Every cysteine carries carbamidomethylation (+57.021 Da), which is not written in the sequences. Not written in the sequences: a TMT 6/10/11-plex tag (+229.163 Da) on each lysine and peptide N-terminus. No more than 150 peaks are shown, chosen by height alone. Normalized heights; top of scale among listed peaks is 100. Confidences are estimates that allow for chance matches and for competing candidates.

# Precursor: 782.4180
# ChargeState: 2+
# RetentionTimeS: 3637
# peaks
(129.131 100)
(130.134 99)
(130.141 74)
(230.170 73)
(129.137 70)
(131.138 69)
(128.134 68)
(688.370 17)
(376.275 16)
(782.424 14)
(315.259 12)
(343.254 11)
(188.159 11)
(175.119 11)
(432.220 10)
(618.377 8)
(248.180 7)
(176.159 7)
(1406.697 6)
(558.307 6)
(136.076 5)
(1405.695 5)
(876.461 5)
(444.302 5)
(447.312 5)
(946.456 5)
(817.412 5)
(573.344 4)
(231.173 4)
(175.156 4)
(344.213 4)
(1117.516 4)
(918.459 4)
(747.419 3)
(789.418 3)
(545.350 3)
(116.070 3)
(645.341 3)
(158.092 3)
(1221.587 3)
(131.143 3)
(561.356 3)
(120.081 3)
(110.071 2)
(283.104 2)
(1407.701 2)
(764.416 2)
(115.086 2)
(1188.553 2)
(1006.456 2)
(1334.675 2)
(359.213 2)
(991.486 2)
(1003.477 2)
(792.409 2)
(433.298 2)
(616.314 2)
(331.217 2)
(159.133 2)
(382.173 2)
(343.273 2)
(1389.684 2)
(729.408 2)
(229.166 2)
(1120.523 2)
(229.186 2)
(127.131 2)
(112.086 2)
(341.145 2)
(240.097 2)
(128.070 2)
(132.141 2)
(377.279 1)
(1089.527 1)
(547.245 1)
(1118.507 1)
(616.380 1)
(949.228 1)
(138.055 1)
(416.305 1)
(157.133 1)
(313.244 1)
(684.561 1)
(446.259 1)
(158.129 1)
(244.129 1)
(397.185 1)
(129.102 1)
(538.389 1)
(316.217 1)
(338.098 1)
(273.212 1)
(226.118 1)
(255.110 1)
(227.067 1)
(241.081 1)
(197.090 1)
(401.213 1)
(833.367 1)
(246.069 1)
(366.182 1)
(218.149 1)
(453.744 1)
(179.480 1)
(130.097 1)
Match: LTEDEEGNAK
Confidence in the match: 0.99
Lower-ranked matches: none
PTMs: only the fixed ones
Theoretical neutral mass: 1562.8194 Da
Precursor error: +1.3 ppm
Explained intensity: 79%
Bond coverage: 9 of 9
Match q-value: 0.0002
Protein: Pyruvate dehydrogenase protein X component, mitochondrial (PDHX, O00330)
Position in protein: 451-460
Organism: Homo sapiens
Observed mass: 1562.821 Da
Residues the ladder does not order: none
What each peak is: 129.131: reporter, 130.134: reporter, 130.141: reporter, 230.170: cleaved tag, 129.137: reporter, 131.138: reporter, 128.134: reporter, 688.370: b4, 376.275: y1, 315.259: a1, 343.254: b1, 618.377: y4, 876.461: y6, 444.302: b2, 447.312: y2, 946.456: b6, 817.412: b5, 573.344: b3, 231.173: cleaved tag iso1, 1117.516: b8, 918.459: a6, 747.419: y5, 789.418: a5, 545.350: a3, 1221.587: y9, 131.143: reporter, 561.356: y3, 1188.553: b9, 991.486: y7, 1003.477: b7, 729.408: y5-H2O, 1120.523: y8, 127.131: reporter, 132.141: reporter iso1, 377.279: y1 iso1, 1089.527: a8, 416.305: a2

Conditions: The sample was sourced from Homo sapiens. Sample conditions: strain: KKU-100; material: biliary tract cancer cells; extract: whole proteome. Proteins were cut into peptides with trypsin. The spectra were recorded on Q Exactive.